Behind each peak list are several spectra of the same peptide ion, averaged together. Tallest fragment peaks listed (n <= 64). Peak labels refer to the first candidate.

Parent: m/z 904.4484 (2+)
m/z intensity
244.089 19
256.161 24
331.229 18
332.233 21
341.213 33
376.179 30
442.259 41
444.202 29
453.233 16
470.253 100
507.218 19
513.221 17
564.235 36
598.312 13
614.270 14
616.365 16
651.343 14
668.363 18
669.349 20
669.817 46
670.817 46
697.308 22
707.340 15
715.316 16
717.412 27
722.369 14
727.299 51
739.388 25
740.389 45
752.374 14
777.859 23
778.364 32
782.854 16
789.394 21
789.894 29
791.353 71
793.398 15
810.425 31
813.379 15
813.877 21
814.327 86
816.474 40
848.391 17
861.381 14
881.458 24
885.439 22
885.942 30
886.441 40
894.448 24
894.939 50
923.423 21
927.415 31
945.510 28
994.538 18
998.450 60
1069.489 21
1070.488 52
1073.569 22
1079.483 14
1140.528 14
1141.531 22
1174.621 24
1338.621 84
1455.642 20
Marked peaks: 376.179 [y3], 507.218 [y4], 564.235 [y5], 727.299 [y6], 814.327 [y7], 927.415 [y8], 998.450 [y9], 1069.489 [y10], 1140.528 [y11], 1338.621 [y13], 669.817 [y13^2], 791.353 [y15^2], 341.213 [b3], 470.253 [b4], 668.363 [b6], 739.388 [b7], 810.425 [b8], 881.458 [b9], 994.538 [b10], 782.854 [y15-NH3^2], 453.233 [b4-NH3], 722.369 [b7-NH3], 793.398 [b8-NH3], 442.259 [a4], 244.089 [NE internal], 256.161 [AAL internal]
Suggested sequence: IINEPTAAALSYGMNN(deam)K (85%); IINEPTAAALSYGMN(deam)NK (15%)
The doubt is over which residue is modified.
Modified residues: deamidation on N16 | Molecular formula: C78H126N20O27S | Calculated monoisotopic mass: 1806.8822 Da | Intensity explained: 50% | Cleavages seen: 12 of 16 | Order taken from the database: P5-T6, N15-K17

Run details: The sample under study is from Zea mays. Spectra were acquired by CID fragmentation.